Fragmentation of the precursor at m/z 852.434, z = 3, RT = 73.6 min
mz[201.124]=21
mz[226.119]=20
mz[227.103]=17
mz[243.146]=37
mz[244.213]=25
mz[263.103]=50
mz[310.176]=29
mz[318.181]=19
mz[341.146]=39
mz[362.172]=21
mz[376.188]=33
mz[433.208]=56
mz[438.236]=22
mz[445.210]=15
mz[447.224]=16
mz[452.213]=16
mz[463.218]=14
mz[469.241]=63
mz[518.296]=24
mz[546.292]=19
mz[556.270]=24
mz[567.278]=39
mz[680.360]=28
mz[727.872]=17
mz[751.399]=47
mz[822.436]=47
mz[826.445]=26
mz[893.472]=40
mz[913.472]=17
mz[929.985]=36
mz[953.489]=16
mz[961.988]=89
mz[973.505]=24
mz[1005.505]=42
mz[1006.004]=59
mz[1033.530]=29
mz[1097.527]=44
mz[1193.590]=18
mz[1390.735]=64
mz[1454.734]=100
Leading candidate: AVFDLSPENKPFLGM[Oxidation]AAAIEQYK
Confidence in the match: 99%
Modifications: oxidation on M15
Monoisotopic mass: 2554.2778 Da
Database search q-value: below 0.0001
Species: Entamoeba histolytica
Assigned peaks: [(310.176, "y2"), (438.236, "y3"), (567.278, "y4"), (680.360, "y5"), (751.399, "y6"), (822.436, "y7"), (893.472, "y8"), (1097.527, "y10"), (1454.734, "y13"), (727.872, "y13 2+"), (961.988, "y17 2+"), (1005.505, "y18 2+"), (318.181, "b3"), (433.208, "b4"), (546.292, "b5"), (1033.530, "y10-CH4SO"), (1193.590, "y11-NH3"), (1390.735, "y13-CH4SO"), (929.985, "y17-CH4SO 2+"), (973.505, "y18-CH4SO 2+"), (518.296, "a5"), (201.124, "internal-LS"), (227.103, "internal-PE"), (243.146, "internal-NK"), (263.103, "internal-FD"), (341.146, "internal-PEN"), (362.172, "internal-VFD"), (376.188, "internal-FDL"), (463.218, "internal-FDLS"), (469.241, "internal-PENK"), (1006.004, "y18 2+ isotope")]

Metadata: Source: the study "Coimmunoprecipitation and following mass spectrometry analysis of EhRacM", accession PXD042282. Origin (species): Entamoeba histolytica HM-1:IMSS. Conditions of this sample: strain: HM-1:IMSS; material: trophozoites; genotype: HA-EhRacM overexpression; treatment: DSP crosslinking; medium: BIS medium; extract: anti-HA co-immunoprecipitation eluate. Digested with trypsin. Note that the instrument was Orbitrap Fusion Lumos.